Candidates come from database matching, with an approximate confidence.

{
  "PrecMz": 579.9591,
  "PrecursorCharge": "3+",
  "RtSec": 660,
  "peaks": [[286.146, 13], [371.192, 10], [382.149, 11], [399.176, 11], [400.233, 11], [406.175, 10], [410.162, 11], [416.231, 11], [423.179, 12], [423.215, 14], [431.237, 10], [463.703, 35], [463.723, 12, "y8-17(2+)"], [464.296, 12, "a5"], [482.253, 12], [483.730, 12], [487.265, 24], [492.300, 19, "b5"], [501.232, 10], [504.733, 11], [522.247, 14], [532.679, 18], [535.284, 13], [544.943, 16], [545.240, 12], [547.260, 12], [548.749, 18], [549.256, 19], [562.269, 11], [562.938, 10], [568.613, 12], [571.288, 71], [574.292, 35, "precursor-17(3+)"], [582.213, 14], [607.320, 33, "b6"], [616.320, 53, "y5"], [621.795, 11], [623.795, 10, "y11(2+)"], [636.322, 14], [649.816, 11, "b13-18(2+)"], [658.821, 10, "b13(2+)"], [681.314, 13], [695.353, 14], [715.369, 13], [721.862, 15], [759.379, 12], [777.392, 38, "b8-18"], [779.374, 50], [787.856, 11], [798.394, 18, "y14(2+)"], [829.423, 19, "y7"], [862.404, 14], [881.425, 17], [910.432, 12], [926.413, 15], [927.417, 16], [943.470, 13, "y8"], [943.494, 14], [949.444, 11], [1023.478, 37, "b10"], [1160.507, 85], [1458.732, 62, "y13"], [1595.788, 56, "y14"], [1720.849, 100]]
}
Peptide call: AAHLVDSTNNVGHFQK
Confidence: high
Chemical formula: C75H116N24O24 | Calculated monoisotopic mass: 1736.8594 Da | Share of listed intensity explained: 33% | Bonds covered: 9 of 15 | Observed mass: 1736.855 Da | Residues the ladder does not order: L4-V5, S7-T8, G12-H13, F14-K16

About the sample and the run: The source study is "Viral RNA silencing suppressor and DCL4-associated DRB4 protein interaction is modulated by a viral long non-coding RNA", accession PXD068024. Origin (species): Nicotiana benthamiana. Experimental condition: material: leaf; treatment: TurboID-EYFP-p14 (bait); extract: streptavidin enrichment of biotinylated proteins; dose: 200 µM biotin; time: 40 h post-infiltration plus 6 h biotin; method: timsTOF Pro 2, DDA. The sample was digested using trypsin.